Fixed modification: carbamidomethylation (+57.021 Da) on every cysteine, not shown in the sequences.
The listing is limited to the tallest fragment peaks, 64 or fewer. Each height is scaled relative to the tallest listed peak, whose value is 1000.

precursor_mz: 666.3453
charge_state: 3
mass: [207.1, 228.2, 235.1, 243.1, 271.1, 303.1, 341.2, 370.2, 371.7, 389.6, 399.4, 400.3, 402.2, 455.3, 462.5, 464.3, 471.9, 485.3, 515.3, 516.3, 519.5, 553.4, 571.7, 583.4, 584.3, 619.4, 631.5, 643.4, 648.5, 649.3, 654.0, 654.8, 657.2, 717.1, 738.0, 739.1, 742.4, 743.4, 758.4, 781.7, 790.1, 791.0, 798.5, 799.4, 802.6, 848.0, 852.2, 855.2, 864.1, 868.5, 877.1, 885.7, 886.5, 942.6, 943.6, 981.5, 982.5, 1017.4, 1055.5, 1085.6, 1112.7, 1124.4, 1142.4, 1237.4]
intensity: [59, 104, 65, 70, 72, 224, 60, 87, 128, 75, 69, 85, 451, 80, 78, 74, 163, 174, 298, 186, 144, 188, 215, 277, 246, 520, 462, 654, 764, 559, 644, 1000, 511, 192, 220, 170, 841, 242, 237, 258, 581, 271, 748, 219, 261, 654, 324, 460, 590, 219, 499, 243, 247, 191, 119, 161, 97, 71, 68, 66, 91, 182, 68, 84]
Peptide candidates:
1. [Acetyl]-EVFFM[Oxidation]NTQSIVQLVQR (70%)
2. something else (30%)
Neutral mass: 1996.014 Da
Ion assignments:
| m/z | ion |
|---|---|
| 303.1 | y2+ |
| 402.2 | y3+ |
| 515.3 | y4+ |
| 643.4 | y5+ |
| 742.4 | y6+ |
| 371.7 | y6++ |
| 942.6 | y8+ |
| 471.9 | y8++ |
| 717.1 | y12++ |
| 864.1 | y14++ |
| 271.1 | b2+ |
| 464.3 | b7++ |
| 1055.5 | b8+ |
| 1142.4 | b9+ |
| 571.7 | b9++ |
| 798.5 | b13++ |
| 848.0 | b14++ |
| 519.5 | b8-H2O++ |
| 619.4 | b10-H2O++ |
| 243.1 | a2+ |
| 743.4 | y6+ isotope |
| 943.6 | y8+ isotope |

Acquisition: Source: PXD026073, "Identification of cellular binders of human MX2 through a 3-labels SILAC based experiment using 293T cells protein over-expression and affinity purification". The sample derives from Homo sapiens. Protease used: trypsin. Mass spectrometer used: LTQ Orbitrap Velos. Fragments were measured at unit resolution, so match them within 0.5 m/z.